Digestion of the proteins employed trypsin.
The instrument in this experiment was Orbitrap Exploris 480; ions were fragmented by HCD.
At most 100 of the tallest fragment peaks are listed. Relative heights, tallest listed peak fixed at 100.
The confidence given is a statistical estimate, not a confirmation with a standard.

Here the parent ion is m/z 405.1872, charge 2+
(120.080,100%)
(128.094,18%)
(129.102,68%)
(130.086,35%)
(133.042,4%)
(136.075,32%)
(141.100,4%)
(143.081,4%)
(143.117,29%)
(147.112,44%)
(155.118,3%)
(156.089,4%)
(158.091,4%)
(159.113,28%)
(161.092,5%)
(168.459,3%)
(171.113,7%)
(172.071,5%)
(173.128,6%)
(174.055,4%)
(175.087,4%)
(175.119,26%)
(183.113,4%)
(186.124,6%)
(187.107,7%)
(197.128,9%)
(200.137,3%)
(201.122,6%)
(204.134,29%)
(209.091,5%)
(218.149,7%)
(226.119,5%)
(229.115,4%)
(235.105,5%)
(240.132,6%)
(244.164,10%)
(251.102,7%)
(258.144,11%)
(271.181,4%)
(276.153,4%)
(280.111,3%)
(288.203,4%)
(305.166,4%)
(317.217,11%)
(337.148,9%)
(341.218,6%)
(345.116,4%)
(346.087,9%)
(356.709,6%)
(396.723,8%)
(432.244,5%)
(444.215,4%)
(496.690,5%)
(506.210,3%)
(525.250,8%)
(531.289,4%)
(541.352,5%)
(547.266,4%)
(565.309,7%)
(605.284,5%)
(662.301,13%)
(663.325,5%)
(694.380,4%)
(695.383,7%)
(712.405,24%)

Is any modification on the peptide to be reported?
Negative.

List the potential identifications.
FDDDLGK, probability 99%

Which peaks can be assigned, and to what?
147.112: y1 +K
204.134: y2 +G
317.217: y3 +L
432.244: y4 +D
547.266: y5 +D
662.301: y6 +D
129.102: y1-H2O
130.086: y1-NH3
186.124: y2-H2O
187.107: y2-NH3
235.105: a2
346.087: internal DDD
120.080: Imm-F

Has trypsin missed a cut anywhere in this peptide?
No missed cleavages.

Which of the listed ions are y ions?
y1, y2, y3, y4, y5 and y6.

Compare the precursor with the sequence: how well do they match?
The deviation from the calculated m/z of 405.1874 is -0.6 ppm.